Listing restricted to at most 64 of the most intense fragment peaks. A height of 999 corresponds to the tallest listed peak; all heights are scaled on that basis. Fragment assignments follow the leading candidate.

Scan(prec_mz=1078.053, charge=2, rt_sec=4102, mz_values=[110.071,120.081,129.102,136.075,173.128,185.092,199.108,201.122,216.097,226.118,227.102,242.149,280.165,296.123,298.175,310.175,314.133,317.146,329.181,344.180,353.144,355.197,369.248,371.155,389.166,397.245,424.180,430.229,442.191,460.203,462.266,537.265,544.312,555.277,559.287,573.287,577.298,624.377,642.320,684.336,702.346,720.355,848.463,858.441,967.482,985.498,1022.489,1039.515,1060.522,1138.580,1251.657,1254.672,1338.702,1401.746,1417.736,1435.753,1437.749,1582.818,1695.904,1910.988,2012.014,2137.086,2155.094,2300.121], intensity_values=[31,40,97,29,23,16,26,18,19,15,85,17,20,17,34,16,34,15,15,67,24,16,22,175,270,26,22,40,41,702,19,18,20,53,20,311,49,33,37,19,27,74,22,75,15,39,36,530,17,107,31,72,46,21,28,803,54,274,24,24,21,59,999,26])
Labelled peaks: {"310.175": "y2", "1039.515": "y10", "1138.580": "y11", "1251.657": "y12", "1338.702": "y13", "1435.753": "y14", "1582.818": "y15", "1695.904": "y16", "848.463": "y16²⁺", "1910.988": "y19", "389.166": "b4", "460.203": "b5", "573.287": "b6", "720.355": "b7", "1022.489": "y10-NH3", "1417.736": "y14-H2O", "227.102": "b2-H2O", "314.133": "b3-H2O", "371.155": "b4-H2O", "442.191": "b5-H2O", "555.277": "b6-H2O", "702.346": "b7-H2O", "2155.094": "p", "173.128": "internal SL-CO", "185.092": "internal PS", "201.122": "internal SL", "216.097": "internal SGA", "242.149": "internal GAL", "280.165": "internal PSL-H2O", "298.175": "internal PSL", "317.146": "internal TSGA", "329.181": "internal SGAL", "397.245": "internal PSLV", "120.081": "immonium F", "136.075": "immonium Y"}
Putative IDs:
#1 [+42.0106]-TTSGALFPSLVPGSRGSSTKY	0.99
PTMs: acetylation on the N-terminus
Formula: C95H151N25O32
Calculated monoisotopic mass: 2154.0957 Da
Cleavages seen: 10 of 20
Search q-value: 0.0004
Neutral mass: 2154.091 Da
Residues whose order the peaks leave open: T1-T2, S3-G4, P12-T19, K20-Y21

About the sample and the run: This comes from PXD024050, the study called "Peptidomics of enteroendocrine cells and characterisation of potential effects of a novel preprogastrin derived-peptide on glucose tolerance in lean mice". The analysed material came from Mus musculus. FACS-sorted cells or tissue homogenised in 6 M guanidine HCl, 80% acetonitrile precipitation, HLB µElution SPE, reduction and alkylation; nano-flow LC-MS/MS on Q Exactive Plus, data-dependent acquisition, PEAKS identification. Prep note: protease digestion skipped.